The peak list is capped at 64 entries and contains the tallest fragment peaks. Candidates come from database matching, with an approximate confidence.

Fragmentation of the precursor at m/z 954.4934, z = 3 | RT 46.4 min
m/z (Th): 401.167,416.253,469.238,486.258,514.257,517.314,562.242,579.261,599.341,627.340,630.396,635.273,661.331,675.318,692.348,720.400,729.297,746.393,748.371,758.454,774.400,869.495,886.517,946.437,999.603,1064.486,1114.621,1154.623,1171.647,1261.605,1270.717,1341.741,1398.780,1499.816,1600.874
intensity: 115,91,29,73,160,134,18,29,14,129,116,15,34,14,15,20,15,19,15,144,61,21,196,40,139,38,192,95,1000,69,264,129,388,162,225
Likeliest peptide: AAEEIIFGDSEVTTGAVGDLQQITGLAR
Probability correct: 99%
Modified residues: none
Molecular formula: C123H201N33O45
Explained intensity: 94%
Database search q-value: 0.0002
Order not shown by the fragments: A1-E4, G8-D9, S10-V12, G25-R28
Fragment assignments: 416.253 [y4], 517.314 [y5 +T], 630.396 [y6 +I], 758.454 [y7 +Q], 886.517 [y8 +Q], 999.603 [y9 +L], 1114.621 [y10 +D], 1171.647 [y11 +G], 1270.717 [y12 +V], 1341.741 [y13 +A], 1398.780 [y14 +G], 1499.816 [y15 +T], 1600.874 [y16 +T], 401.167 [b4], 514.257 [b5 +I], 627.340 [b6 +I], 774.400 [b7 +F], 946.437 [b9 +GD], 1261.605 [b12 +SEV], 869.495 [y8-17], 1154.623 [y11-17], 486.258 [a5], 599.341 [a6]

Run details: Biological source: Arabidopsis thaliana. Peptides were produced with trypsin as the protease. Run on Q Exactive.